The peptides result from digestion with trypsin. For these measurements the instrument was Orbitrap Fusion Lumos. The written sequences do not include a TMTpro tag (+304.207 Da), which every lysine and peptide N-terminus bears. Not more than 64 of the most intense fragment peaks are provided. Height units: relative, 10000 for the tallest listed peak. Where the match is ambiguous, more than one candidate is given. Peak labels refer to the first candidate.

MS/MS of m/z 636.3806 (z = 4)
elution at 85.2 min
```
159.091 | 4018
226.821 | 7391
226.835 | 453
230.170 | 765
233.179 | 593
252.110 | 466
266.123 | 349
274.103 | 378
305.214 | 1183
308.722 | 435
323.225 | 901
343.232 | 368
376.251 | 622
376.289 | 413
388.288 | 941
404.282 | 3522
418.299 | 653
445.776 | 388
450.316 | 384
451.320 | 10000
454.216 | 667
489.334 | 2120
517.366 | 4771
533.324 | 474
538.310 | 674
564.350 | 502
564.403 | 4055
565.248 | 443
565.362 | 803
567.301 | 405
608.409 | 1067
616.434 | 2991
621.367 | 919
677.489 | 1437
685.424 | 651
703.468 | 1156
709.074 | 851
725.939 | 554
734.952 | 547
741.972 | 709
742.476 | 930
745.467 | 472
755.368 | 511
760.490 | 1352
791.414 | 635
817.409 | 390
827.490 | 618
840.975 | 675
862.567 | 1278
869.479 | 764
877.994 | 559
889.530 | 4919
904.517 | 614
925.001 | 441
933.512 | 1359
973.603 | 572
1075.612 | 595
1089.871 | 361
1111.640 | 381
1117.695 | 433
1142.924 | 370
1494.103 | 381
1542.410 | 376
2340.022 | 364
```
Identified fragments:
ion	m/z
y1 +K	451.320
y2 +I	564.403
y3 +L	677.489
y5 +GQ	862.567
y7 2+ +HQ	564.350
y8 2+ +N	621.367
y11 2+ +WLL	827.490
b1 +V	404.282
b2 +I	517.366
b3 +V	616.434
b4 +S	703.468
b5 +G	760.490
b6 +E	889.530
b7 +W	1075.612
b12 2+	840.975
b13 2+ +G	869.479
b14 2+ +Q	933.512
y6-NH3	973.603
y10-NH3 2+	725.939
b5-H2O	742.476
b14-NH3 2+	925.001
a1	376.289
internal NH	252.110
internal HQ	266.123
internal SGE	274.103
Imm-W	159.091
tag ion	305.214
Peptide call: VIVSGEWLLNHQGQLIK 0.99
Formula: C105[13C]14H194N26[15N]4O30 | Calculated mass: 2541.4928 Da | Mass error: +0.2 ppm | Matched intensity: 63%